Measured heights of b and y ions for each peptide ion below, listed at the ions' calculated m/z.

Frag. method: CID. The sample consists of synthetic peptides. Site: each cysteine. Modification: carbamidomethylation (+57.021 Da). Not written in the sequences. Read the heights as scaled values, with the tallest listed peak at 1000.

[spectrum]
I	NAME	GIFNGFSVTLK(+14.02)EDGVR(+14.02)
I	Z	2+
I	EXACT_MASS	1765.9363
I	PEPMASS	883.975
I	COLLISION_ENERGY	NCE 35
[318.181, 20] <b(3)>
[345.224, 610] <y(3)>
[460.251, 140] <y(4)>
[473.272, 30] <y(8)++>
[489.246, 50] <b(5)>
[522.806, 30] <y(9)++>
[566.322, 90] <y(10)++>
[589.294, 200] <y(5)>
[636.314, 50] <b(6)>
[639.856, 100] <y(11)++>
[668.367, 240] <y(12)++>
[711.867, 60] <b(13)++>
[723.346, 60] <b(7)>
[725.388, 240] <y(13)++>
[731.405, 240] <y(6)>
[740.378, 50] <b(14)++>
[789.912, 180] <b(15)++>
[798.923, 1000] <y(14)++>
[822.414, 50] <b(8)>
[844.489, 270] <y(7)>
[855.465, 270] <y(15)++>
[923.462, 10] <b(9)>
[945.536, 630] <y(8)>
[1036.546, 40] <b(10)>
[1044.605, 210] <y(9)>
[1131.637, 640] <y(10)>
[1178.657, 70] <b(11)>
[1278.705, 170] <y(11)>
[1307.699, 190] <b(12)>
[1335.727, 170] <y(12)>
[1422.726, 1000] <b(13)>
[1449.770, 100] <y(13)>
[1479.748, 20] <b(14)>
[1578.816, 130] <b(15)>
[1596.838, 40] <y(14)>

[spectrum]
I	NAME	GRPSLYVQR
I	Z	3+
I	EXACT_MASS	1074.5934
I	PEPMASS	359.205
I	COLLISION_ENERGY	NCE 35
[175.119, 688] <y(1)>
[201.627, 188] <y(3)++>
[283.158, 1000] <y(4)++>
[303.178, 375] <y(2)>
[311.183, 188] <b(3)>
[337.685, 312] <b(6)++>
[387.219, 250] <b(7)++>
[398.215, 125] <b(4)>
[402.246, 688] <y(3)>
[511.299, 688] <b(5)>
[565.309, 312] <y(4)>
[674.362, 125] <b(6)>

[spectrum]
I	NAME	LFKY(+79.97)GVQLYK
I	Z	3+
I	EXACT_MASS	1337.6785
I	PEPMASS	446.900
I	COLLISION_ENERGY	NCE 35
[147.113, 40] <y(1)>
[261.160, 50] <b(2)>
[276.163, 50] <y(4)++>
[310.176, 100] <y(2)>
[325.697, 20] <y(5)++>
[394.691, 90] <b(6)++>
[423.260, 260] <y(3)>
[458.720, 40] <b(7)++>
[515.262, 70] <b(8)++>
[539.770, 520] <y(8)++>
[551.319, 260] <y(4)>
[596.794, 20] <b(9)++>
[613.305, 1000] <y(9)++>
[650.387, 10] <y(5)>
[689.306, 20] <b(5)>
[707.409, 10] <y(6)>
[788.374, 60] <b(6)>
[916.433, 20] <b(7)>
[950.438, 20] <y(7)>
[1029.517, 10] <b(8)>

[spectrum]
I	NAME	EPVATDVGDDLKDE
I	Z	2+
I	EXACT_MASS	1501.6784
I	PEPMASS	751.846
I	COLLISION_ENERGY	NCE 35
[263.087, 110] <y(2)>
[391.182, 280] <y(3)>
[397.208, 10] <b(4)>
[498.256, 20] <b(5)>
[504.266, 150] <y(4)>
[553.746, 10] <y(10)++>
[589.265, 140] <y(11)++>
[613.283, 30] <b(6)>
[619.293, 180] <y(5)>
[620.806, 40] <b(12)++>
[638.799, 80] <y(12)++>
[678.320, 80] <b(13)++>
[687.325, 30] <y(13)++>
[712.351, 60] <b(7)>
[734.320, 280] <y(6)>
[769.373, 20] <b(8)>
[791.342, 1000] <y(7)>
[884.400, 30] <b(9)>
[890.410, 300] <y(8)>
[999.427, 50] <b(10)>
[1005.437, 460] <y(9)>
[1106.485, 370] <y(10)>
[1112.511, 80] <b(11)>
[1177.522, 350] <y(11)>
[1240.606, 40] <b(12)>
[1276.590, 20] <y(12)>

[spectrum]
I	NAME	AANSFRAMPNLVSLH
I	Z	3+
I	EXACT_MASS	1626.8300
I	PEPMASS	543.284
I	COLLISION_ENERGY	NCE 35
[257.124, 20] <b(3)>
[344.156, 30] <b(4)>
[356.193, 70] <y(3)>
[359.685, 20] <b(7)++>
[390.224, 870] <y(7)++>
[425.205, 210] <b(8)++>
[455.261, 230] <y(4)>
[473.732, 40] <b(9)++>
[491.225, 20] <b(5)>
[530.753, 20] <b(10)++>
[568.345, 70] <y(5)>
[569.313, 90] <y(10)++>
[587.295, 220] <b(11)++>
[636.830, 50] <b(12)++>
[642.848, 270] <y(11)++>
[647.326, 20] <b(6)>
[682.388, 50] <y(6)>
[686.364, 280] <y(12)++>
[718.363, 70] <b(7)>
[743.385, 1000] <y(13)++>
[778.904, 20] <y(14)++>
[779.441, 520] <y(7)>
[849.404, 330] <b(8)>

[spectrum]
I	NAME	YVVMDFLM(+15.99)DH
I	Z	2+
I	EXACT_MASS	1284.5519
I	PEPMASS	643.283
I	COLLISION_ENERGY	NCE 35
[263.139, 300] <b(2)>
[271.104, 10] <y(2)>
[362.207, 160] <b(3)>
[418.139, 80] <y(3)>
[493.248, 60] <b(4)>
[512.217, 240] <y(8)++>
[531.223, 70] <y(4)>
[561.752, 20] <y(9)++>
[608.275, 80] <b(5)>
[678.292, 130] <y(5)>
[755.343, 40] <b(6)>
[793.319, 320] <y(6)>
[868.427, 70] <b(7)>
[924.359, 480] <y(7)>
[1015.463, 20] <b(8)>
[1023.427, 1000] <y(8)>
[1122.496, 20] <y(9)>
[1130.490, 20] <b(9)>

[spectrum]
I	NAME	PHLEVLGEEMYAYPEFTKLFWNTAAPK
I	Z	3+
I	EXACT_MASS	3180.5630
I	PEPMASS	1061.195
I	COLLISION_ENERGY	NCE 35
[348.203, 20] <b(3)>
[386.240, 10] <y(4)>
[477.246, 80] <b(4)>
[487.287, 20] <y(5)>
[502.756, 10] <b(9)++>
[576.314, 110] <b(5)>
[588.332, 20] <y(10)++>
[601.330, 40] <y(6)>
[638.856, 20] <y(11)++>
[649.808, 20] <b(11)++>
[685.326, 30] <b(12)++>
[689.398, 210] <b(6)>
[712.390, 40] <y(12)++>
[746.420, 80] <b(7)>
[766.858, 30] <b(13)++>
[776.912, 20] <y(13)++>
[787.410, 100] <y(7)>
[815.385, 20] <b(14)++>
[825.438, 360] <y(14)++>
[875.462, 90] <b(8)>
[879.906, 40] <b(15)++>
[906.970, 90] <y(15)++>
[934.478, 160] <y(8)>
[942.488, 100] <y(16)++>
[953.440, 20] <b(16)++>
[1003.964, 10] <b(17)++>
[1004.505, 110] <b(9)>
[1024.020, 200] <y(17)++>
[1047.562, 190] <y(9)>
[1068.011, 10] <b(18)++>
[1089.540, 90] <y(18)++>
[1124.553, 60] <b(19)++>
[1135.545, 110] <b(10)>
[1154.061, 170] <y(19)++>
[1175.657, 50] <y(10)>
[1198.088, 50] <b(20)++>
[1218.583, 150] <y(20)++>
[1247.093, 1000] <y(21)++>
[1276.705, 70] <y(11)>
[1291.127, 20] <b(21)++>
[1298.609, 90] <b(11)>
[1303.635, 560] <y(22)++>
[1348.149, 40] <b(22)++>
[1353.170, 280] <y(23)++>
[1369.646, 170] <b(12)>
[1398.672, 20] <b(23)++>
[1417.691, 410] <y(24)++>
[1423.773, 40] <y(12)>
[1434.191, 30] <b(24)++>
[1469.710, 280] <b(25)++>
[1474.233, 730] <y(25)++>
[1518.236, 20] <b(26)++>
[1532.709, 220] <b(13)>
[1542.762, 10] <y(26)++>
[1552.816, 20] <y(13)>
[1649.869, 260] <y(14)>
[1758.804, 20] <b(15)>
[1812.932, 40] <y(15)>
[1883.969, 30] <y(16)>

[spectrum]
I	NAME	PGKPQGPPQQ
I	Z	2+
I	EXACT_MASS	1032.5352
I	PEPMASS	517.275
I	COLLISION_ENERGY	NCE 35
[147.076, 27] <y(1)>
[155.081, 54] <b(2)>
[283.176, 784] <b(3)>
[372.188, 297] <y(3)>
[380.229, 297] <b(4)>
[440.238, 108] <y(8)++>
[444.240, 648] <b(9)++>
[469.241, 946] <y(4)>
[508.288, 892] <b(5)>
[526.262, 243] <y(5)>
[565.309, 324] <b(6)>
[654.321, 189] <y(6)>
[662.362, 162] <b(7)>
[751.373, 1000] <y(7)>
[759.415, 81] <b(8)>
[879.468, 54] <y(8)>
[887.473, 324] <b(9)>
[936.490, 135] <y(9)>

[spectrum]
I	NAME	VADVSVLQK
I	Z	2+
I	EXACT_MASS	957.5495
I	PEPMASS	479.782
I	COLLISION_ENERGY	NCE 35
[147.113, 20] <y(1)>
[171.113, 240] <b(2)>
[275.171, 40] <y(2)>
[286.140, 220] <b(3)>
[385.208, 200] <b(4)>
[388.255, 100] <y(3)>
[394.729, 40] <y(7)++>
[430.248, 20] <y(8)++>
[472.240, 30] <b(5)>
[487.324, 90] <y(4)>
[571.309, 40] <b(6)>
[574.356, 550] <y(5)>
[673.424, 200] <y(6)>
[684.393, 30] <b(7)>
[788.451, 1000] <y(7)>
[812.451, 70] <b(8)>
[859.488, 140] <y(8)>

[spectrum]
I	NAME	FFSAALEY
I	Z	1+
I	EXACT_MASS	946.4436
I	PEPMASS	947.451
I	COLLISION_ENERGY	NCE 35
[382.176, 20] <b(3)>
[453.213, 30] <b(4)>
[495.245, 30] <y(4)>
[524.250, 200] <b(5)>
[566.282, 40] <y(5)>
[637.334, 460] <b(6)>
[653.314, 60] <y(6)>
[766.377, 1000] <b(7)>

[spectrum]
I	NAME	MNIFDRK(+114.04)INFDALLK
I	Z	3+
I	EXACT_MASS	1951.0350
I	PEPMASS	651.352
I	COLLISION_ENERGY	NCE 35
[246.091, 150] <b(2)>
[260.197, 10] <y(2)>
[359.175, 80] <b(3)>
[373.281, 10] <y(3)>
[389.189, 40] <b(6)++>
[444.318, 60] <y(4)>
[506.243, 10] <b(4)>
[510.258, 30] <b(7)++>
[559.345, 40] <y(5)>
[566.800, 140] <b(8)++>
[621.270, 20] <b(5)>
[623.822, 50] <b(9)++>
[666.393, 100] <y(10)++>
[697.356, 20] <b(10)++>
[706.413, 80] <y(6)>
[723.907, 130] <y(11)++>
[754.869, 40] <b(11)++>
[777.371, 10] <b(6)>
[790.388, 10] <b(12)++>
[797.441, 1000] <y(12)++>
[820.456, 310] <y(7)>
[846.930, 40] <b(13)++>
[853.983, 370] <y(13)++>
[903.472, 40] <b(14)++>
[911.005, 190] <y(14)++>
[933.540, 40] <y(8)>

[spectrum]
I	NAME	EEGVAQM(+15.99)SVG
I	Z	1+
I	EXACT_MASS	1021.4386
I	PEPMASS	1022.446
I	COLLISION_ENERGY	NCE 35
[316.114, 10] <b(3)>
[409.175, 20] <y(4)>
[537.234, 100] <y(5)>
[608.271, 60] <y(6)>
[614.278, 90] <b(6)>
[707.339, 20] <y(7)>
[761.313, 170] <b(7)>
[764.361, 170] <y(8)>
[848.345, 190] <b(8)>
[893.403, 60] <y(9)>
[947.414, 1000] <b(9)>

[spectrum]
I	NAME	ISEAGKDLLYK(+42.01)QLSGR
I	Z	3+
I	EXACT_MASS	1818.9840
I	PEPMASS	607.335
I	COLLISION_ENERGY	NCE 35
[175.119, 30] <y(1)>
[201.123, 100] <b(2)>
[232.140, 320] <y(2)>
[280.661, 50] <y(5)++>
[319.172, 750] <y(3)>
[330.166, 30] <b(3)>
[351.177, 10] <b(7)++>
[365.714, 170] <y(6)++>
[401.203, 130] <b(4)>
[407.719, 40] <b(8)++>
[432.257, 490] <y(4)>
[447.246, 730] <y(7)++>
[458.225, 60] <b(5)>
[464.261, 130] <b(9)++>
[503.788, 100] <y(8)++>
[545.793, 200] <b(10)++>
[560.315, 860] <y(5)>
[586.320, 90] <b(6)>
[617.843, 10] <y(10)++>
[630.845, 650] <b(11)++>
[681.891, 40] <y(11)++>
[694.875, 660] <b(12)++>
[701.346, 60] <b(7)>
[710.401, 430] <y(12)++>
[730.421, 360] <y(6)>
[745.920, 300] <y(13)++>
[751.417, 1000] <b(13)++>
[794.933, 600] <b(14)++>
[810.441, 930] <y(14)++>
[814.430, 300] <b(8)>
[823.443, 70] <b(15)++>
[853.957, 500] <y(15)++>
[893.484, 310] <y(7)>
[927.515, 410] <b(9)>
[1090.578, 140] <b(10)>
[1119.652, 10] <y(9)>
[1260.683, 70] <b(11)>

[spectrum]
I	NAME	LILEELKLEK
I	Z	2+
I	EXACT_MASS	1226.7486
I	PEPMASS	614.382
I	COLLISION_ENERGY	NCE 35
[227.175, 190] <b(2)>
[276.155, 20] <y(2)>
[340.259, 60] <b(3)>
[389.239, 150] <y(3)>
[444.755, 30] <y(7)++>
[469.302, 40] <b(4)>
[501.298, 1000] <y(8)++>
[517.334, 120] <y(4)>
[557.840, 130] <y(9)++>
[598.345, 70] <b(5)>
[630.419, 140] <y(5)>
[711.429, 80] <b(6)>
[759.461, 270] <y(6)>
[839.524, 40] <b(7)>
[888.504, 440] <y(7)>
[952.608, 70] <b(8)>
[1001.588, 970] <y(8)>
[1081.650, 160] <b(9)>
[1114.672, 10] <y(9)>